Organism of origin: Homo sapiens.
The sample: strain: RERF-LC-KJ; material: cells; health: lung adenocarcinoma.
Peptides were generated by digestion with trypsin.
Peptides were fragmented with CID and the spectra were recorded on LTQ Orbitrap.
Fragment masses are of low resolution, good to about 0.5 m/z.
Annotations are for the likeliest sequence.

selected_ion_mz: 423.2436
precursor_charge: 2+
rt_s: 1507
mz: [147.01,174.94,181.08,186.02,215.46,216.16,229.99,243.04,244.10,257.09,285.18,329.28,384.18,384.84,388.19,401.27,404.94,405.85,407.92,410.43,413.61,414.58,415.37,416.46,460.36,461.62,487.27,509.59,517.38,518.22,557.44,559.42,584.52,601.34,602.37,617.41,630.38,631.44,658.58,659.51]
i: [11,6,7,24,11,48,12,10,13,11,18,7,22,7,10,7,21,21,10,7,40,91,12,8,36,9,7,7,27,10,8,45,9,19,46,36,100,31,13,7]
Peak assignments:
- y1+, 147.01
- y2+ or a3+, 244.10
- b4+, 329.28
- prec-H2O++, 414.58
- y5+, 517.38
- y5+ isotope, 518.22
- y6-NH3+, 557.44
- b7+, 602.37
- y7+, 631.44
Proposed sequence: ITGGSSVPK
How sure: 75%
Other candidates: none in contention